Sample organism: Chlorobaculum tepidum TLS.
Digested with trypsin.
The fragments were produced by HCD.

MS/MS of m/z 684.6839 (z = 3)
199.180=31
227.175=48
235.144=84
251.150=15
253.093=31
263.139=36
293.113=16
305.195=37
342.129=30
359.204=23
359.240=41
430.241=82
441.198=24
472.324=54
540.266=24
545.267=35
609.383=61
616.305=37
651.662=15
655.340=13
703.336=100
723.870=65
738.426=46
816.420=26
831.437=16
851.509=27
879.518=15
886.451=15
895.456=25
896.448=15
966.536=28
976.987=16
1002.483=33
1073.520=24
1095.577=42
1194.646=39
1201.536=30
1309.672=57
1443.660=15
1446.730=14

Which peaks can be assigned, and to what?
{"199.18": "int IL-CO", "227.18": "int IL", "235.14": "a2", "251.15": "int LH", "253.09": "int HD", "263.14": "b2", "293.11": "int YE", "305.20": "y5++", "359.24": "y3", "472.32": "y4", "609.38": "y5", "651.66": "y16+++", "655.34": "y11++", "723.87": "y12++", "738.43": "y6", "851.51": "y7", "886.45": "y15-H2O++", "895.46": "y15++", "966.54": "y8", "976.99": "y16++", "1095.58": "y9", "1194.65": "y10", "1201.54": "b10", "1309.67": "y11", "1443.66": "b12", "1446.73": "y12"}

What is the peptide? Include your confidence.
* VYETLHDVEDIEHILAR (0.99)